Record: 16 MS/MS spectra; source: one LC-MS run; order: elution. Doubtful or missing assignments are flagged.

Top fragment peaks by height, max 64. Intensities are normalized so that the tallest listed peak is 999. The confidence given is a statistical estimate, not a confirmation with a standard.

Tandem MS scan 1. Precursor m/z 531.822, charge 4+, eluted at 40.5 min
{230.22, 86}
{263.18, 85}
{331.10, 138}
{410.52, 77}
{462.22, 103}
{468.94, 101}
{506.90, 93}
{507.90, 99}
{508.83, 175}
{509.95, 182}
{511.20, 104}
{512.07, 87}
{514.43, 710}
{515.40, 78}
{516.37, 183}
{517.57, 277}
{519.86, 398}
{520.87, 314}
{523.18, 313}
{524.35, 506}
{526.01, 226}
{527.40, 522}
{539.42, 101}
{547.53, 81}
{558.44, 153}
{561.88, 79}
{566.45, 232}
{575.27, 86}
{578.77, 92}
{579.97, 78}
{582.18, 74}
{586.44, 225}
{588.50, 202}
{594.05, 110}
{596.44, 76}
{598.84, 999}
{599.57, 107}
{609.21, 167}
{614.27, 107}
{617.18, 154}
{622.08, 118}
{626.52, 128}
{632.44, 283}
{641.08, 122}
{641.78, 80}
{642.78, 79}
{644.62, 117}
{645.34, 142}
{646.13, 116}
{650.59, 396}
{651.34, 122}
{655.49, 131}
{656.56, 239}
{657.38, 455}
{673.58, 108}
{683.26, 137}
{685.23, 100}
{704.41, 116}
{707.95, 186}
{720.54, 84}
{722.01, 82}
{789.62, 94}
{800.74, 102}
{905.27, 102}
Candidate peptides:
* [TMT6plex]-TPPPSQGK[TMT6plex]GR[Dimethyl]GLSLSR (confidence 0.85)
Assignments: 331.10 b1 | 462.22 y4 | 527.40 precursor-18^4 | 575.27 y5 | 598.84 y15^3 | 626.52 b8^2 | 632.44 y6 | 644.62 y10^2 | 800.74 y13^2

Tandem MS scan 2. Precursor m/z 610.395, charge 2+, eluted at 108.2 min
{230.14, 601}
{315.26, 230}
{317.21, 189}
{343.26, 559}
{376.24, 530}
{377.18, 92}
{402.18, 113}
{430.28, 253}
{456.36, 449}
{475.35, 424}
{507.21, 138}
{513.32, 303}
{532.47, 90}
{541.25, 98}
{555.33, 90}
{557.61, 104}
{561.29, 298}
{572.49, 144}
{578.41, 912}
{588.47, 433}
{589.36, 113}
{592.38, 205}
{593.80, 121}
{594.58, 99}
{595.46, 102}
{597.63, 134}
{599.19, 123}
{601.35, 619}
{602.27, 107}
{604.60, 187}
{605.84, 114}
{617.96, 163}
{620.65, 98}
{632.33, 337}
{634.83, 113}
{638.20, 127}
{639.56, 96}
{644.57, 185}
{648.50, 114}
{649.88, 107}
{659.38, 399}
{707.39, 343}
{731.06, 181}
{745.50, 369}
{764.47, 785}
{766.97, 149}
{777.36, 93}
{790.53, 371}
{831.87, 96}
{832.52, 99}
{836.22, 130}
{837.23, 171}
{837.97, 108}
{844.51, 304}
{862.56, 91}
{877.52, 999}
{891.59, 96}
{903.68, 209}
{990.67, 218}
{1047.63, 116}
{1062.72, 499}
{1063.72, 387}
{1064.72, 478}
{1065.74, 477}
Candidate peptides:
* [TMT6plex]-SIMAIVK[TMT6plex] (confidence 0.99)
Assignments: 317.21 b1 | 376.24 y1 | 377.18 y1 isotope | 430.28 b2 | 475.35 y2 | 561.29 b3 | 588.47 y3 | 589.36 y3 isotope | 601.35 precursor-18^2 | 632.33 b4 | 659.38 y4 | 745.50 b5 | 790.53 y5 | 844.51 b6 | 903.68 y6

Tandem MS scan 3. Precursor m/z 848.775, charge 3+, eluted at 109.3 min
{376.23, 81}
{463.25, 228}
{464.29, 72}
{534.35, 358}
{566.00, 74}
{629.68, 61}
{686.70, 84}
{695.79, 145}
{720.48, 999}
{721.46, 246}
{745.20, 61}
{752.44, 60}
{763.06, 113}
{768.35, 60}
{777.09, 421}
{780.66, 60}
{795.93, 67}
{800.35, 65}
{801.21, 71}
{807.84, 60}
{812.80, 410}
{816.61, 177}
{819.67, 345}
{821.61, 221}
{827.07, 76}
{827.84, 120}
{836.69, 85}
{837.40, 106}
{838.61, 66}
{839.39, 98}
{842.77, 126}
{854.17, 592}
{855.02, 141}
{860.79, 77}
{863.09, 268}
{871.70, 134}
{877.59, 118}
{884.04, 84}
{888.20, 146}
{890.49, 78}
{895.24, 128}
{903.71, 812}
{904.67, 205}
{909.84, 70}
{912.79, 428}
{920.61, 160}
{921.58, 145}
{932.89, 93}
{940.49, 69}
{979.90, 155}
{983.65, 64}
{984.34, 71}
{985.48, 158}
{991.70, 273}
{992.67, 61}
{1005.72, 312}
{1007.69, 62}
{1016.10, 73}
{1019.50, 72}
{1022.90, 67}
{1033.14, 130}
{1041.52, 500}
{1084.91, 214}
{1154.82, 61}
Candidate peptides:
* [TMT6plex]-LFTAHNN[Deamidated]M[Oxidation]TNYATVWASK[TMT6plex] (confidence 0.25)
* [TMT6plex]-LFTAHNNM[Oxidation]TN[Deamidated]YATVWASK[TMT6plex] (confidence 0.25)
* [TMT6plex]-LFTAHN[Deamidated]NM[Oxidation]TNYATVWASK[TMT6plex] (confidence 0.25)
Assignments, taking the likeliest candidate: 376.23 y1 | 463.25 y2 | 464.29 y2 isotope | 534.35 y3 | 695.79 b10^2 | 720.48 y4 | 721.46 y4 isotope | 812.80 b12^2 | 816.61 y12^2 | 819.67 y5 | 912.79 b14^2 | 920.61 y6 | 991.70 y7 | 992.67 y7 isotope | 1041.52 b16^2 | 1084.91 b17^2 | 1154.82 y8

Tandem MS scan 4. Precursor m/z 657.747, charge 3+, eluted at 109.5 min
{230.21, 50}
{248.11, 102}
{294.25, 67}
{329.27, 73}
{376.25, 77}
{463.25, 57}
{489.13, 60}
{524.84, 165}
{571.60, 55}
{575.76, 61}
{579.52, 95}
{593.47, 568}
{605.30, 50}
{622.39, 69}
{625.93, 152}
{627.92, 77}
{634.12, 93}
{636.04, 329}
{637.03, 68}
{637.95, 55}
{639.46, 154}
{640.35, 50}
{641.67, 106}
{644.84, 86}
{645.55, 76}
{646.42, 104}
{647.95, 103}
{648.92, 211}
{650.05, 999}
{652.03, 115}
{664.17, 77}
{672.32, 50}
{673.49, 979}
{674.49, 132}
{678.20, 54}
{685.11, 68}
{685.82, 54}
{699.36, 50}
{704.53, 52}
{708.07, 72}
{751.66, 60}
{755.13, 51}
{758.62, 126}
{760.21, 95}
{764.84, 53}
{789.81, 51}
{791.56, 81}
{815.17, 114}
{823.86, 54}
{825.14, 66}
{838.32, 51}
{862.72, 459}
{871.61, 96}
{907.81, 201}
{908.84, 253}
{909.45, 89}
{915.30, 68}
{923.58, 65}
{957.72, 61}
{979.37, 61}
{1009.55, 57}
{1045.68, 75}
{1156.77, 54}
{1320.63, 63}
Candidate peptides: unidentified

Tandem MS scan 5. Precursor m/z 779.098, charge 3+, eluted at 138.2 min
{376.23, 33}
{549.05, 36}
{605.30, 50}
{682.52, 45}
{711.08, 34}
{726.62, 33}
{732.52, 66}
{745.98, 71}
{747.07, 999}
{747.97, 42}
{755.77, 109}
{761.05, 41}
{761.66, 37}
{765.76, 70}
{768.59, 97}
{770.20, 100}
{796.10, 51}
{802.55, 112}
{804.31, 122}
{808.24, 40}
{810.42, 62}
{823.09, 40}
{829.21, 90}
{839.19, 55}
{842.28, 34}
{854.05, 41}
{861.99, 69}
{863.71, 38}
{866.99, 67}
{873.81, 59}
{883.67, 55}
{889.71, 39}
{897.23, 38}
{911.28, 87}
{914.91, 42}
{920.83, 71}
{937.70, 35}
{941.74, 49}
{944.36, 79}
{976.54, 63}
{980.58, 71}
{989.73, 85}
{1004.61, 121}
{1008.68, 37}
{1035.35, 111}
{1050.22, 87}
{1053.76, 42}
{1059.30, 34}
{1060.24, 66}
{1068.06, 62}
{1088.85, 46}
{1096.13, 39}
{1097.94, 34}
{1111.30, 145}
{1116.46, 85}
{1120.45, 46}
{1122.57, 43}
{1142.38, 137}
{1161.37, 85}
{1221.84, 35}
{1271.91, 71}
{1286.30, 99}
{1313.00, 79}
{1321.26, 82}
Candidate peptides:
* HVFWGSGSHTLPALLENLK[TMT6plex] (confidence 0.80)
Assignments: 376.23 y1 | 605.30 b11^2 | 732.52 y4 | 745.98 b14^2 | 802.55 b15^2 or y13-18^2 | 866.99 b16^2 | 883.67 y15^2 | 976.54 y16^2 | 980.58 b18^2 | 1050.22 y17^2

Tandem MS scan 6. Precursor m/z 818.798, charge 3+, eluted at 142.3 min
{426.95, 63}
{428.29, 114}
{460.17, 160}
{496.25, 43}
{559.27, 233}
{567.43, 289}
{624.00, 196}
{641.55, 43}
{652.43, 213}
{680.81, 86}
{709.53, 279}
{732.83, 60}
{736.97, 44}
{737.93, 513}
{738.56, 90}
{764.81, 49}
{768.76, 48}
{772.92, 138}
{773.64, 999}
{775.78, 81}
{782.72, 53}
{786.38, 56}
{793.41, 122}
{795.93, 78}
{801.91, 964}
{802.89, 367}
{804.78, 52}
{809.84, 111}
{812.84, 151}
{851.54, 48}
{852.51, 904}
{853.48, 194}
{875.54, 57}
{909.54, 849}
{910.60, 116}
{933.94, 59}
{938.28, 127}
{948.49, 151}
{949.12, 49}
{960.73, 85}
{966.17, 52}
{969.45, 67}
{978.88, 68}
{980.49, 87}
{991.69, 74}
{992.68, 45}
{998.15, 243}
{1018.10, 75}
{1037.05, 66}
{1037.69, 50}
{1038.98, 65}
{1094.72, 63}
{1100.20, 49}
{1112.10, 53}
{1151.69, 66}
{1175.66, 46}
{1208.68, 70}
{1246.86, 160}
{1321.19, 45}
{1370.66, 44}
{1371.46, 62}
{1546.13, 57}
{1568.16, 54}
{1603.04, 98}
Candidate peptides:
* [TMT6plex]-VVGPGPAAIAALGGGGAGPPVVGGGGGR (confidence 0.90)
Assignments: 426.95 y10^2 | 428.29 b2 | 460.17 y6 | 559.27 y7 | 567.43 b11^2 or y15-18^2 | 624.00 b12^2 | 652.43 b13^2 or y17-18^2 | 680.81 b14^2 | 709.53 b15^2 | 737.93 b16^2 | 773.64 b17^2 | 801.91 b18^2 | 812.84 precursor-18^3 | 852.51 y10 | 853.48 y10 isotope | 909.54 y11 | 910.60 y11 isotope | 948.49 b21^2 | 980.49 y12 | 991.69 b9 | 992.68 b9 isotope | 998.15 b22^2 | 1037.69 y13 | 1094.72 y14 | 1112.10 b26^2 | 1151.69 y15 | 1208.68 y16 | 1246.86 b12 | 1546.13 b17 | 1603.04 b18

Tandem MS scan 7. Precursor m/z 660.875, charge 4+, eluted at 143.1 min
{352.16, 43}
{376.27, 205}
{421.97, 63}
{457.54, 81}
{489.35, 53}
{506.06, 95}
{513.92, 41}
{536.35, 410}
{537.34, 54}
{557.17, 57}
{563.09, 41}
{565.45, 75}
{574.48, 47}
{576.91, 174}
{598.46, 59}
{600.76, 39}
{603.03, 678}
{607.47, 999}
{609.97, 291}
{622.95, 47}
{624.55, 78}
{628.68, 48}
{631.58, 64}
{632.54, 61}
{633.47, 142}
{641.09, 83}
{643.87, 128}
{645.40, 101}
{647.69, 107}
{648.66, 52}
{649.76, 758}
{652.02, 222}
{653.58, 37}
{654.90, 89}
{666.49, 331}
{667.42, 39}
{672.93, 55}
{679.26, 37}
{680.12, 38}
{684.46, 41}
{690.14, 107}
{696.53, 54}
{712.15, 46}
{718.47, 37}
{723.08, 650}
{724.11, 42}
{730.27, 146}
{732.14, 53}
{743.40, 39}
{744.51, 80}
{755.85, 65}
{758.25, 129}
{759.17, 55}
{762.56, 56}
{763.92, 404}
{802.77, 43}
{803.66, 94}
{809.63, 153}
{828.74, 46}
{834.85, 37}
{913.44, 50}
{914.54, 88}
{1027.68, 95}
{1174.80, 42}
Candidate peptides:
* TLHTTASNWLHLIPQTLSHLK[TMT6plex] (confidence 0.99)
Assignments: 352.16 b3 | 376.27 y1 | 489.35 y2 | 506.06 y11^3 | 536.35 b5-18 | 537.34 b5-18 isotope | 576.91 y8^2 | 607.47 b6-18 | 633.47 y9^2 | 690.14 y10^2 | 730.27 y17^3 | 763.92 y18^3 | 809.63 y19^3 or y5-17

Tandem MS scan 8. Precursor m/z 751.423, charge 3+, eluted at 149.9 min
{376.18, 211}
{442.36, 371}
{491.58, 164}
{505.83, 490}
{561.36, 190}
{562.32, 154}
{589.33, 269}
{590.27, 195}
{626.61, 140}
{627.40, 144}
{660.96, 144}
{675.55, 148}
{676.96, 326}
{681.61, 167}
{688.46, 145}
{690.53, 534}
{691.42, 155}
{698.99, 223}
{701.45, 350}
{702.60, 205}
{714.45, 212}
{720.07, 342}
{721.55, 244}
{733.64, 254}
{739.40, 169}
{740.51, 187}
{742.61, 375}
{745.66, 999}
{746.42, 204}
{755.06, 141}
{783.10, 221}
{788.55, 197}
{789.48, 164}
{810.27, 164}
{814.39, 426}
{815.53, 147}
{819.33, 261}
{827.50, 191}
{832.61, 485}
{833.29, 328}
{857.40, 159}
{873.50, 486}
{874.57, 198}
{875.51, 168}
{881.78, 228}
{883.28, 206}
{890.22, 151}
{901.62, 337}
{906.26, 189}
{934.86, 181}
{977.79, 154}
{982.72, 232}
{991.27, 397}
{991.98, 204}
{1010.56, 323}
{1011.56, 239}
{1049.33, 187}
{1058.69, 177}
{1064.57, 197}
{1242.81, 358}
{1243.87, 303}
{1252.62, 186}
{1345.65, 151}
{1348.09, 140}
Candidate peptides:
* [TMT6plex]-MINLISVGGQHQGVFGLPR (confidence 0.99)
Assignments: 442.36 y4 | 505.83 y9^2 | 589.33 y5 | 681.61 b11-18^2 | 688.46 y6 | 690.53 b11^2 | 701.45 b4 | 702.60 b4 isotope | 720.07 y14^2 | 783.10 b13^2 | 814.39 b5 | 815.53 b5 isotope | 832.61 b14^2 | 833.29 y16^2 | 873.50 y8 | 874.57 y8 isotope | 890.22 y17^2 | 901.62 b6 | 906.26 b15^2 | 934.86 b16^2 | 991.27 b17^2 | 1010.56 y9 | 1011.56 y9 isotope | 1242.81 b10 | 1243.87 b10 isotope | 1252.62 y12

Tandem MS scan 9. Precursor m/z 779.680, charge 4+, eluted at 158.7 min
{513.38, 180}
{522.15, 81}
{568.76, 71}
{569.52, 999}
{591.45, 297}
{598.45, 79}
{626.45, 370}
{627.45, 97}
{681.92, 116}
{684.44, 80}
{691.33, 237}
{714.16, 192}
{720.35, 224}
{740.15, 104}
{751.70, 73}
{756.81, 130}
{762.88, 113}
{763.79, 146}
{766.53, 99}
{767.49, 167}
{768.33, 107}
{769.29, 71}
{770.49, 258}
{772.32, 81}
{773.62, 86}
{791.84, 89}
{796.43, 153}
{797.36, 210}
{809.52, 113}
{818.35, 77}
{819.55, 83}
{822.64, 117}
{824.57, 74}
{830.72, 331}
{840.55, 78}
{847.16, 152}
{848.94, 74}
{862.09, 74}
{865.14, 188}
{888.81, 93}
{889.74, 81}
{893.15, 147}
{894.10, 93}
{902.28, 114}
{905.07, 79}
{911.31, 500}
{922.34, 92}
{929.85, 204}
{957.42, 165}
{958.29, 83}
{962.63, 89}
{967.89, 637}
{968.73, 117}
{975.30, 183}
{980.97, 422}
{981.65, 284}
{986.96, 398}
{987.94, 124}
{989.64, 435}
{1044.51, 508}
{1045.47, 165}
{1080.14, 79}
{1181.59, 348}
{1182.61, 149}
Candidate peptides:
* [TMT6plex]-VLALPGK[TMT6plex]PPFLTQLHSC[Carbamidomethyl]FQTMDR as its M+1 isotope (confidence 0.75)
* [TMT6plex]-VLALPGK[TMT6plex]PPFLTQ[Deamidated]LHSC[Carbamidomethyl]FQTMDR (confidence 0.10)
Assignments, taking the likeliest candidate: 513.38 b3 | 522.15 y4 | 569.52 b7^2 | 591.45 y9^2 | 598.45 a4 | 626.45 b4 | 627.45 b4 isotope | 740.15 b10^2 | 797.36 y6 | 830.72 y19^3 | 847.16 b12^2 | 902.28 b13-18^2 | 911.31 b13^2 | 957.42 y7 | 958.29 y7 isotope | 967.89 b14^2 | 989.64 y16^2 | 1044.51 y8 | 1045.47 y8 isotope | 1080.14 b16^2 | 1181.59 y9 | 1182.61 y9 isotope

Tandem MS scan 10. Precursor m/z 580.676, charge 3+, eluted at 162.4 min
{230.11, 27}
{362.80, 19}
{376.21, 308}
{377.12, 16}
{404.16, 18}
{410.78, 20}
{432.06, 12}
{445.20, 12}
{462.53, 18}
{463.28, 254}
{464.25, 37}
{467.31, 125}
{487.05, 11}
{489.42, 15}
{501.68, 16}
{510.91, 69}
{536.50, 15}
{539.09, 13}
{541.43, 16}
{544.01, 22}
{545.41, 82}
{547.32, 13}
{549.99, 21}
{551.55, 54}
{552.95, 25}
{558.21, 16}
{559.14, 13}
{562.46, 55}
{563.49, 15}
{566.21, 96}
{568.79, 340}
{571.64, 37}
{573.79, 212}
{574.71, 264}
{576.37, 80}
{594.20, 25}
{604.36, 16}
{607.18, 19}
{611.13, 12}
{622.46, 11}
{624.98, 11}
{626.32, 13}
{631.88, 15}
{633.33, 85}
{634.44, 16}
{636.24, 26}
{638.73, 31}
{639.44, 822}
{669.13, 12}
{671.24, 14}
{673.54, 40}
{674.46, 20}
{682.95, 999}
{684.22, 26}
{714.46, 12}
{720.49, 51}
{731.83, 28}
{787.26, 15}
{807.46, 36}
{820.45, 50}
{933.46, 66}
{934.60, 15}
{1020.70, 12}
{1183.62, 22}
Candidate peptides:
* [TMT6plex]-AMLQFISSGLSK[TMT6plex] (confidence 0.99)
Assignments: 376.21 y1 | 377.12 y1 isotope | 463.28 y2 | 464.25 y2 isotope | 467.31 b6^2 | 510.91 b7^2 | 545.41 b3 | 573.79 b9-18^2 | 574.71 precursor-18^3 | 576.37 y3 | 633.33 y4 | 634.44 y4 isotope | 639.44 b10^2 | 673.54 b4 | 674.46 b4 isotope | 682.95 b11^2 | 807.46 y6 | 820.45 b5 | 933.46 b6 | 934.60 b6 isotope

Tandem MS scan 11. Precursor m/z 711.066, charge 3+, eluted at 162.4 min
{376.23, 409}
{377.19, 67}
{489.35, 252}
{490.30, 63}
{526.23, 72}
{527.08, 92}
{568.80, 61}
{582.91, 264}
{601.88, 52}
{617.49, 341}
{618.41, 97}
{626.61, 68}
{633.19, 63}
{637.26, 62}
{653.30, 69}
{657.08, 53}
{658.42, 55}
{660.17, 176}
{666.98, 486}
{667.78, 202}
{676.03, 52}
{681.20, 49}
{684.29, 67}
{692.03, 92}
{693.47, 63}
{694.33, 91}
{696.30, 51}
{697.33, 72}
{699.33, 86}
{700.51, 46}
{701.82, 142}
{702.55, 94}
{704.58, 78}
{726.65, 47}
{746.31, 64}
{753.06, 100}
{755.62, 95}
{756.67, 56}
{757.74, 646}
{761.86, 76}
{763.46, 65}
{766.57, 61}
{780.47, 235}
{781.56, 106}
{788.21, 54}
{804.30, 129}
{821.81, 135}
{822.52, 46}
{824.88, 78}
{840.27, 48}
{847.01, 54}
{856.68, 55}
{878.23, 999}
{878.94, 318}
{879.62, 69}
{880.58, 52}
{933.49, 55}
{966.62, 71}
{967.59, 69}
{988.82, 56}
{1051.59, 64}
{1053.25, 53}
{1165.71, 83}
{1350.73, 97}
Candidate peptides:
* [TMT6plex]-FVAWM[Oxidation]NGLSVYQIK[TMT6plex] as its M+1 isotope (confidence 0.98)
Assignments: 376.23 y1 | 489.35 y2 | 490.30 y2 isotope | 526.23 b7^2 | 568.80 y8^2 | 582.91 b8^2 | 617.49 y3 | 618.41 y3 isotope | 666.98 b10-18^2 | 676.03 b10^2 | 699.33 y10^2 | 757.74 b11^2 | 763.46 y4-17 | 780.47 y4 | 781.56 y4 isotope | 821.81 b12^2 | 878.23 b13^2 | 879.62 y5 | 966.62 y6 | 1051.59 b7 | 1350.73 b10

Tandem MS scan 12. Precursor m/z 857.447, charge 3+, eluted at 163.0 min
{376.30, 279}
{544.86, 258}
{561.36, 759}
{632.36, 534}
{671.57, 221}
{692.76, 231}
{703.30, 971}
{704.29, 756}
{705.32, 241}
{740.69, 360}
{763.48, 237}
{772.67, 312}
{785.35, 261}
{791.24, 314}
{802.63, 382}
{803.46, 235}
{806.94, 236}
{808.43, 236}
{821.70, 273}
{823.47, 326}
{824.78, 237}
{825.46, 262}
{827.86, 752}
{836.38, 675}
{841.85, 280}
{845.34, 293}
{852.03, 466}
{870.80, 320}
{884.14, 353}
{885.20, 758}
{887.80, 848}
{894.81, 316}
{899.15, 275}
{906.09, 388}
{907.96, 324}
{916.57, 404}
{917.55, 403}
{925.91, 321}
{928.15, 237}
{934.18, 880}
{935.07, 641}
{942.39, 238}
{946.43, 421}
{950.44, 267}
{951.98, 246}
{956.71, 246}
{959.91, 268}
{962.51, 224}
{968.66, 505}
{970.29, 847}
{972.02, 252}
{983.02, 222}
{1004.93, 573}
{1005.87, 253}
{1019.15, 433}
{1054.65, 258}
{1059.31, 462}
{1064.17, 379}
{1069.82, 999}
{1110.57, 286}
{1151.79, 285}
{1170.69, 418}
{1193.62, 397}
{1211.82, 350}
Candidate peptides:
* [TMT6plex]-SDIYVC[Carbamidomethyl]MISFAHNVAAQGK[TMT6plex] as its M+1 isotope (confidence 0.30)
* [TMT6plex]-SDIYVC[Carbamidomethyl]MISFAHN[Deamidated]VAAQGK[TMT6plex] (confidence 0.30)
Assignments, taking the likeliest candidate: 376.30 y1 | 561.36 y3 | 632.36 y4 | 703.30 y5 | 827.86 b12^2 | 916.57 y7 | 934.18 b14^2 | 1004.93 b16^2 | 1069.82 y17^2 | 1193.62 b8-18

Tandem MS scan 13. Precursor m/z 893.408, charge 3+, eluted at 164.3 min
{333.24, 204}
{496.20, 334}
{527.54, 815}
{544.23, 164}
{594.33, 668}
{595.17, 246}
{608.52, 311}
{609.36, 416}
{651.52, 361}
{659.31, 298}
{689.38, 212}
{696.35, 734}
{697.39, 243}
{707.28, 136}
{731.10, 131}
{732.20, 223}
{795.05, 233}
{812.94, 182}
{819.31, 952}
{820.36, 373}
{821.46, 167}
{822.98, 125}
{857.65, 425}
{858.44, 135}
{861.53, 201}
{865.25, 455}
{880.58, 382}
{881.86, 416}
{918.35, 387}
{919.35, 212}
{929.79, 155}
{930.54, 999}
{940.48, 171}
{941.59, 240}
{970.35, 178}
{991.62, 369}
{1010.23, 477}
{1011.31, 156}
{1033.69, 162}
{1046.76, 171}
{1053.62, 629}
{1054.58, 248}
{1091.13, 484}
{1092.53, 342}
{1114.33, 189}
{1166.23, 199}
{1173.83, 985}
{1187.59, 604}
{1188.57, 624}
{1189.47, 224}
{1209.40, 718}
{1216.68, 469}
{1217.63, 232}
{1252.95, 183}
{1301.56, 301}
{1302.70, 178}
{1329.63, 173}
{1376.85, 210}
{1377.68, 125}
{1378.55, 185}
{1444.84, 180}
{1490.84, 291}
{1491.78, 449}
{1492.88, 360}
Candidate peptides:
* [TMT6plex]-FSTMPFLYC[Carbamidomethyl]NPGDVC[Carbamidomethyl]YYASR as its M+1 isotope (confidence 0.75)
Assignments: 333.24 y3 | 496.20 y4 | 594.33 y10^2 | 651.52 y11^2 | 659.31 y5 | 696.35 b4 | 697.39 b4 isotope | 812.94 y13^2 | 819.31 y6 | 820.36 y6 isotope | 822.98 b12^2 | 880.58 b13^2 | 918.35 y7 | 919.35 y7 isotope | 940.48 b6 | 991.62 y16^2 | 1010.23 b15^2 | 1053.62 b7 | 1054.58 b7 isotope | 1187.59 y10 | 1216.68 b8 | 1217.63 b8 isotope | 1301.56 y11 | 1302.70 y11 isotope | 1490.84 b10

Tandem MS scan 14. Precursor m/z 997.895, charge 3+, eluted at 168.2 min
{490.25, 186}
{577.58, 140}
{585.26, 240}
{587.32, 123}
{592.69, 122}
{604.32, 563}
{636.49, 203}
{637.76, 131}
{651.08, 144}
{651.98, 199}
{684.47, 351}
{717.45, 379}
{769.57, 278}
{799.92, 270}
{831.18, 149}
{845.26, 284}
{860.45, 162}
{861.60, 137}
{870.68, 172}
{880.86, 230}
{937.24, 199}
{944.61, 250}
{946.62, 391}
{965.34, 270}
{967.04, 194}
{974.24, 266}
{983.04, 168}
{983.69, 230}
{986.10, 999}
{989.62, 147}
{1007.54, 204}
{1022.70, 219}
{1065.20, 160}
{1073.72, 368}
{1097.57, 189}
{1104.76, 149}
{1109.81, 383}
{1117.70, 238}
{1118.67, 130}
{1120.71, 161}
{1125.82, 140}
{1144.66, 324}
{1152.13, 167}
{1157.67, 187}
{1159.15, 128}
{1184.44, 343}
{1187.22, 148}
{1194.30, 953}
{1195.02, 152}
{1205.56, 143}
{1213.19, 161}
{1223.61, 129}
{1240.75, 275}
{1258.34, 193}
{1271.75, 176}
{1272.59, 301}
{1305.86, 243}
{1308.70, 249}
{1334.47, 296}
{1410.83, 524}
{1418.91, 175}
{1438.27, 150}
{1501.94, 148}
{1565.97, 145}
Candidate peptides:
* [TMT6plex]-GQIQITINGFSISNGLATTQINNK[TMT6plex] as its M+1 isotope (confidence 0.85)
Assignments: 490.25 y2 | 587.32 y3-17 | 604.32 y3 | 717.45 y4 | 769.57 b5 | 845.26 y5 or y14^2 | 870.68 b6 | 880.86 b15^2 | 937.24 b16^2 | 946.62 y6 | 983.69 b7 | 1073.72 b19^2 | 1097.57 b8 | 1194.30 b21^2 | 1271.75 y10-17 | 1308.70 b23^2 | 1501.94 b12

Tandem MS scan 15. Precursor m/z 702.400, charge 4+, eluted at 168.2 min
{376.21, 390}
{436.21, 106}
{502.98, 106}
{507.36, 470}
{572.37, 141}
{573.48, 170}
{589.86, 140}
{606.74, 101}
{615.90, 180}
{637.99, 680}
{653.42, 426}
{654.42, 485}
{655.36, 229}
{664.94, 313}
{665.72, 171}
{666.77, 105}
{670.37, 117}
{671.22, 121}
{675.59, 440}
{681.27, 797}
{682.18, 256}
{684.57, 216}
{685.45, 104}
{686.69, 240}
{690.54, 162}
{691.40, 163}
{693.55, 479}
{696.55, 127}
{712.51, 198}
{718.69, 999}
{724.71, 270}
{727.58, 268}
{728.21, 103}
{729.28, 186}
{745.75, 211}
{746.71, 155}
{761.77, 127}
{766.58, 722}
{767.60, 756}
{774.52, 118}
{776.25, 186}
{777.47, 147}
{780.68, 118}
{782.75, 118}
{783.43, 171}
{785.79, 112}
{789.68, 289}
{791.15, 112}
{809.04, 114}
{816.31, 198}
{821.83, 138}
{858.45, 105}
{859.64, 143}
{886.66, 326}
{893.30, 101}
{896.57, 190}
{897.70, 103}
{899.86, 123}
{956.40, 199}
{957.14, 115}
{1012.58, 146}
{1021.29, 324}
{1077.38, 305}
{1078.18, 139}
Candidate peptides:
* [TMT6plex]-LYFIPATGHSLRPLDIEFMK[TMT6plex] (confidence 0.99)
Assignments: 376.21 y1 | 507.36 y2 | 637.99 b15^3 | 653.42 b3 | 654.42 y3 | 655.36 y3 isotope | 675.59 b16^3 | 681.27 y16^3 | 718.69 b17^3 or y17^3 | 766.58 b4 | 767.60 b18^3 | 783.43 y4 | 789.68 y11^2 | 886.66 y13^2 | 896.57 y5 | 897.70 y5 isotope | 1021.29 y16^2 | 1077.38 b17^2

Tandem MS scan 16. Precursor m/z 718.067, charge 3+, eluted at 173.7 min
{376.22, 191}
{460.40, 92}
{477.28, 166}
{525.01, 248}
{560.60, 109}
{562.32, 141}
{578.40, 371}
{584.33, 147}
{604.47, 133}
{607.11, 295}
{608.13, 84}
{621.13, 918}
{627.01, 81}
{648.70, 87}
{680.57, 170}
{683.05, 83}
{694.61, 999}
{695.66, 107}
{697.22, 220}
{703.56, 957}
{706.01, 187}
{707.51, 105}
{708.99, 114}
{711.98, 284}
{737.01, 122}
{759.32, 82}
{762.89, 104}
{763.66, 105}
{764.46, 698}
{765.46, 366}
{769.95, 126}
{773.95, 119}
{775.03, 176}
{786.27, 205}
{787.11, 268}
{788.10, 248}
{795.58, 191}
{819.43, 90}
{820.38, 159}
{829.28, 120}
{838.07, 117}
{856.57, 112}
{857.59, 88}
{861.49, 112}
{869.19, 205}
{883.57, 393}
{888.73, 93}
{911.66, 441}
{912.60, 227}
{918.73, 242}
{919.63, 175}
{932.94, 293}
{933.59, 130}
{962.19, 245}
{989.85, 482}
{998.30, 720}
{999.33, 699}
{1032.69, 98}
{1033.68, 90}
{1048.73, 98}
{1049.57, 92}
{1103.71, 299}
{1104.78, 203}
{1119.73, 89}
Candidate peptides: unidentified

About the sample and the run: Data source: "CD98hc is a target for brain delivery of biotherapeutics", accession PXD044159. Sample species: Homo sapiens. Protease for the digest: trypsin. Spectra were acquired by CID fragmentation; the instrument was Orbitrap Fusion. Fragment tolerance: 0.5 m/z.